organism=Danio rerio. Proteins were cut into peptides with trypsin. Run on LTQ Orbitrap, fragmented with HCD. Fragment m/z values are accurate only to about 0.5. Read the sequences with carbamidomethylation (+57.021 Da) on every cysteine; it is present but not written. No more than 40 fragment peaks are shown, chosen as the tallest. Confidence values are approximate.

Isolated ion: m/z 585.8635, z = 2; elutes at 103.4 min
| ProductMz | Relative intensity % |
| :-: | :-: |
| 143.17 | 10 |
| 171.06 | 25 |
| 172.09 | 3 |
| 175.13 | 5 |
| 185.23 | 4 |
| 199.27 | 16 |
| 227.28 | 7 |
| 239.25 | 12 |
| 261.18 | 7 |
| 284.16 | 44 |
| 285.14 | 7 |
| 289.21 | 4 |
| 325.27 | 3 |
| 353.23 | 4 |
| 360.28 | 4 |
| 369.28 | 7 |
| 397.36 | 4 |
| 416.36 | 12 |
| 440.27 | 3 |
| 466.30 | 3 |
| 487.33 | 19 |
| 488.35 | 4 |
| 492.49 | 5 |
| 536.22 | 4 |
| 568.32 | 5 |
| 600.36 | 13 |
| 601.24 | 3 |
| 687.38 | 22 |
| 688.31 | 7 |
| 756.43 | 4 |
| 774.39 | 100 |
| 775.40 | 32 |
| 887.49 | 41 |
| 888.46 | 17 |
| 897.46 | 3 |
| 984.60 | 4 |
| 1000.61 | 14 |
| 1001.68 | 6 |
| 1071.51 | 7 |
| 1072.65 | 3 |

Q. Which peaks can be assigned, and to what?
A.
774.39: y8
284.16: b3
887.49: y9
775.40: y8 13C
171.06: b2
687.38: y7
487.33: y5
888.46: y9 13C
1000.61: y10
600.36: y6
416.36: y4
143.17: a2
688.31: y7 13C
1071.51: y11
369.28: a4
1001.68: y10 13C
175.13: y1
536.22: y11(2+)
756.43: y8-H2O
488.35: y5 13C
397.36: b4
1072.65: y11 13C
601.24: y6 13C
466.30: b5-H2O

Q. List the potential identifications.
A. VALISSLAGALR
Confidence: 99%

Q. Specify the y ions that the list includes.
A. y1, y4, y5, y6, y7, y8, y9, y10 and y11.